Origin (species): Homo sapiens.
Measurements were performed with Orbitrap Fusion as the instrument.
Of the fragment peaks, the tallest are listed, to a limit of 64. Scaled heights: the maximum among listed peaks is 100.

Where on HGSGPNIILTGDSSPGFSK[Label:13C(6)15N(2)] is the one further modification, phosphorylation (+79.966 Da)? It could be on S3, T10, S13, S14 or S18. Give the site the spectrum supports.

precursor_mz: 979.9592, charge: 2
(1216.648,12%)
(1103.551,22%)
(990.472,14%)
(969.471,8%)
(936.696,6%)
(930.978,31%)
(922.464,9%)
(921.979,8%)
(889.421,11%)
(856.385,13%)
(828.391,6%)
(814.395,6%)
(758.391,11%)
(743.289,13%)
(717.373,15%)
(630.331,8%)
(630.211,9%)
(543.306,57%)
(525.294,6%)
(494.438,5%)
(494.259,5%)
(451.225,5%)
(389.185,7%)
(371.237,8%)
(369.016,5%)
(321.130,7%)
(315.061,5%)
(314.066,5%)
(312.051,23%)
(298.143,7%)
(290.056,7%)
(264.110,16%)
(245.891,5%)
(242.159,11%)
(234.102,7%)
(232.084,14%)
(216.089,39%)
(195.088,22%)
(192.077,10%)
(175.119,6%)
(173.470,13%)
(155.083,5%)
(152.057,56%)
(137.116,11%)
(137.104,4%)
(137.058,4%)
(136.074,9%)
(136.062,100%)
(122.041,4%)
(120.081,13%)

Ion evidence (b7 at 743.289, y10 at 990.472 and y11 at 1103.551) fits S3, not T10. The observation of y7 at 717.373, y10 at 990.472 and y11 at 1103.551 is consistent with S3 and inconsistent with S13. For y7 at 717.373, y10 at 990.472 and y11 at 1103.551, S3 gives a match and placement on S14 gives none. S3 is the modified position, so the peptide reads HGS[Phospho]GPNIILTGDSSPGFSK[Label:13C(6)15N(2)].

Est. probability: 99%
Peak identities:
ion	m/z
y2	242.159
y5	543.306
y6	630.331
y7	717.373
y9	889.421
y10	990.472
y11	1103.551
y12	1216.648
b2	195.088
b6	630.211
b7	743.289
b8	856.385
b9	969.471
y1-H2O	137.116
y5-H2O	525.294
y8-H2O	814.395
b3-H3PO4	264.110
b4-H3PO4	321.130
b8-H3PO4	758.391
a8	828.391
p-H3PO4++	930.978
int. GP	155.083
int. SPGF	389.185
imm. F	120.081